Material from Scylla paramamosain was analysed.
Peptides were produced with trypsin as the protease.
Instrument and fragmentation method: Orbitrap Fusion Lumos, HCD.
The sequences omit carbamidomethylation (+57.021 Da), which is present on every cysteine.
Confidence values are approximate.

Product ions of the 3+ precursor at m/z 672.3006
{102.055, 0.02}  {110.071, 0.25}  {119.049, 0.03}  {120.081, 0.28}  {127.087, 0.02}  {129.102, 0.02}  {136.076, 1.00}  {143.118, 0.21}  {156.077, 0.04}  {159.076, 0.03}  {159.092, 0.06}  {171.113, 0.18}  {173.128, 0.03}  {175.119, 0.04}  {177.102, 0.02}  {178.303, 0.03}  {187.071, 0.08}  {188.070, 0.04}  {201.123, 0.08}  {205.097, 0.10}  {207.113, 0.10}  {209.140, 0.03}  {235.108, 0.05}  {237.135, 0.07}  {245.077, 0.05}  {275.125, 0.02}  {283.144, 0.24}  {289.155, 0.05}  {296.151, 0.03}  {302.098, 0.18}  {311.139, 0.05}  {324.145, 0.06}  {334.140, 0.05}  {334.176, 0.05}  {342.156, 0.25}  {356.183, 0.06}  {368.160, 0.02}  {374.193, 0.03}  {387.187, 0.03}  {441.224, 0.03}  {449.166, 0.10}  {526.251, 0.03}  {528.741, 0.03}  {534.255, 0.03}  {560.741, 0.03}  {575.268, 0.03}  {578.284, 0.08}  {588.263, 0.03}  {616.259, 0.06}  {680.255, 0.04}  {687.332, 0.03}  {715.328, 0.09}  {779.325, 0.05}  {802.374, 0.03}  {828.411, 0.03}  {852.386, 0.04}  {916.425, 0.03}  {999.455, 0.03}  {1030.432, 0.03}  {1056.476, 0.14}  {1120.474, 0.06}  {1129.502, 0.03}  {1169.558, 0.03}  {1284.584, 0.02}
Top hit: VAYFGEDIGM[+15.9949]NSHHVHW
Assignment confidence: near certain, 99%
Modifications: oxidation on M10; Elemental formula: C91H123N25O26S; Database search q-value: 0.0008; Cleavage: one end was not made by the enzyme
Peak identities:
{102.055, 0.02}(imm. E)  {110.071, 0.25}(imm. H)  {119.049, 0.03}(n/a)  {120.081, 0.28}(imm. F)  {127.087, 0.02}(n/a)  {129.102, 0.02}(n/a)  {136.076, 1.00}(imm. Y)  {143.118, 0.21}(a2)  {156.077, 0.04}(n/a)  {159.076, 0.03}(GE-CO internal)  {159.092, 0.06}(imm. W)  {171.113, 0.18}(b2)  {173.128, 0.03}(n/a)  {175.119, 0.04}(n/a)  {177.102, 0.02}(n/a)  {178.303, 0.03}(n/a)  {187.071, 0.08}(GE internal)  {188.070, 0.04}(n/a)  {201.123, 0.08}(n/a)  {205.097, 0.10}(y1)  {207.113, 0.10}(AY-CO internal)  {209.140, 0.03}(HV-CO internal)  {235.108, 0.05}(AY internal)  {237.135, 0.07}(HV internal)  {245.077, 0.05}(ED internal)  {275.125, 0.02}(HH internal)  {283.144, 0.24}(YF-CO internal)  {289.155, 0.05}(n/a)  {296.151, 0.03}(n/a)  {302.098, 0.18}(GED internal)  {311.139, 0.05}(YF internal)  {324.145, 0.06}(y2-H2O)  {334.140, 0.05}(FGE internal)  {334.176, 0.05}(b3)  {342.156, 0.25}(y2)  {356.183, 0.06}(n/a)  {368.160, 0.02}(YFG internal)  {374.193, 0.03}(HHV internal)  {387.187, 0.03}(n/a)  {441.224, 0.03}(y3)  {449.166, 0.10}(FGED internal)  {526.251, 0.03}(n/a)  {528.741, 0.03}(y9-CH4SO++)  {534.255, 0.03}(n/a)  {560.741, 0.03}(y9++)  {575.268, 0.03}(n/a)  {578.284, 0.08}(y4)  {588.263, 0.03}(n/a)  {616.259, 0.06}(n/a)  {680.255, 0.04}(n/a)  {687.332, 0.03}(n/a)  {715.328, 0.09}(n/a)  {779.325, 0.05}(b14-NH3++)  {802.374, 0.03}(y6)  {828.411, 0.03}(n/a)  {852.386, 0.04}(n/a)  {916.425, 0.03}(y7)  {999.455, 0.03}(y8-CH4SO)  {1030.432, 0.03}(n/a)  {1056.476, 0.14}(y9-CH4SO)  {1120.474, 0.06}(y9)  {1129.502, 0.03}(n/a)  {1169.558, 0.03}(y10-CH4SO)  {1284.584, 0.02}(y11-CH4SO)